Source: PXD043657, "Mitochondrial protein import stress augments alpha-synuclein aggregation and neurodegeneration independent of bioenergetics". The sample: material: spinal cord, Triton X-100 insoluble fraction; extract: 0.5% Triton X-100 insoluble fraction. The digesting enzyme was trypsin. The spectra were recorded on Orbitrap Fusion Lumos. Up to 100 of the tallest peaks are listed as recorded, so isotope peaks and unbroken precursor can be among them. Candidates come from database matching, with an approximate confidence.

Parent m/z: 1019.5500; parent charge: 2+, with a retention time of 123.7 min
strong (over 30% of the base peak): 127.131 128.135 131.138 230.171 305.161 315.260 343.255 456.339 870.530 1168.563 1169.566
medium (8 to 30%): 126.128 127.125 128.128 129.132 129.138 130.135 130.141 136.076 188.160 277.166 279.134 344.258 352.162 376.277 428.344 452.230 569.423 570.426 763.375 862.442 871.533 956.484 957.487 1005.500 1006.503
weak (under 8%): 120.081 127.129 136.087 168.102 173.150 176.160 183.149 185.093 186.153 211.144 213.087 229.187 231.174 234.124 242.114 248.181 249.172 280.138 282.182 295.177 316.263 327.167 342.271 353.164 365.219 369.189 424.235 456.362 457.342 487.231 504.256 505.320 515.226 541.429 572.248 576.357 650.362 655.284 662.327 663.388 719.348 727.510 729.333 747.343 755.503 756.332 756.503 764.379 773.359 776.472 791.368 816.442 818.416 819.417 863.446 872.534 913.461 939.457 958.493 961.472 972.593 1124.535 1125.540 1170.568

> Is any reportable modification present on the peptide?
Yes, modified as follows: a TMT 6/10/11-plex tag on the N-terminus.

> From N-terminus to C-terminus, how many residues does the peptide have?
Residues: 15.

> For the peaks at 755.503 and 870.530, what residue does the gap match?
Between the peaks lies a gap of 115.027, matching aspartate (D), for which the residue mass is 115.027.

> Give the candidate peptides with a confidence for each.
{"(tmt)-LILWDPDRYGTTVPY": 0.98}

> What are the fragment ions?
reporter ion 126.128, reporter ion 127.125, reporter ion 127.129, reporter ion 127.131, reporter ion 128.128, reporter ion 128.135, reporter ion 129.132, reporter ion 129.138, reporter ion 130.135, reporter ion 130.141, reporter ion 131.138, imm(Y) 136.076, int DP-CO 185.093, int DP 213.087, whole tag 230.171, whole tag iso1 231.174, y2 279.134, y2 iso1 280.138, a1 315.260, a1 iso1 316.263, b1 343.255, b1 iso1 344.258, int PDR 369.189, a2 428.344, b2 456.339, b2 iso1 457.342, a3 541.429, b3 569.423, b3 iso1 570.426, a4 727.510, b4 755.503, b4 iso1 756.503, b5 870.530, b5 iso1 871.533, b5 iso2 872.534, y8-NH3 939.457, y8 956.484, y8 iso1 957.487, y8 iso2 958.493, y10 1168.563, y10 iso1 1169.566, y10 iso2 1170.568